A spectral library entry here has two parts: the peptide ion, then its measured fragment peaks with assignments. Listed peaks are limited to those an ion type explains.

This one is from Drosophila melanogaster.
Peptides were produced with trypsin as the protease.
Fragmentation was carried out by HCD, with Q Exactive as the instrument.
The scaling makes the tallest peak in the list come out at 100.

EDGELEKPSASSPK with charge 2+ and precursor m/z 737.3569
102.055(18.8) = a1,
129.103(59.9) = y1-H2O,
130.087(7.0) = y1-NH3,
147.113(20.9) = y1,
167.081(5.9) = internal-PS-H2O,
185.092(6.3) = internal-PS,
187.071(39.1) = internal-GE,
217.083(7.9) = a2,
226.154(10.2) = y2-H2O,
227.066(10.7) = b2-H2O,
240.135(24.6) = internal-EK-H2O,
244.166(79.2) = y2,
258.144(6.3) = internal-EK,
272.122(5.7) = internal-SSP,
284.088(6.9) = b3-H2O,
300.154(10.5) = internal-GEL,
302.099(21.2) = b3,
331.198(9.0) = y3,
413.131(20.5) = b4-H2O,
430.196(7.0) = internal-PSASS,
431.142(21.5) = b4,
516.231(7.1) = a5,
522.290(8.5) = y10^2+,
526.214(6.7) = b5-H2O,
544.222(6.2) = b5,
615.317(20.6) = y12^2+,
673.353(100.0) = y7,
728.348(25.4) = prec-H2O^2+,
801.444(24.8) = y8,
930.490(34.8) = y9,
1043.572(10.7) = y10
ID confidence: firm, 99%

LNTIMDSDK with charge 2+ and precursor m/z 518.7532
104.053(7.1) = imm M,
129.102(39.8) = y1-H2O,
130.086(21.5) = y1-NH3,
147.113(38.5) = y1,
187.144(20.9) = internal-TI-CO,
197.128(21.7) = internal-TI-H2O,
198.087(5.4) = internal-NT-H2O,
200.139(13.3) = a2,
211.107(29.2) = b2-NH3,
215.139(31.3) = internal-TI,
216.097(10.6) = internal-NT,
228.134(47.8) = b2,
247.074(11.1) = internal-MD,
262.139(19.4) = y2,
311.170(24.9) = b3-H2O,
329.181(18.7) = b3,
349.171(56.5) = y3,
446.183(5.7) = y4-H2O,
449.131(12.5) = internal-MDSD,
453.204(7.8) = y8-H2O^2+,
453.697(6.6) = y8-NH3^2+,
464.197(45.5) = y4,
577.229(6.3) = y5-H2O,
595.238(100.0) = y5,
708.321(35.6) = y6,
791.354(5.7) = y7-H2O,
809.369(46.1) = y7,
905.400(12.0) = y8-H2O,
906.389(15.1) = y8-NH3,
923.412(20.5) = y8
ID confidence: firm, 99%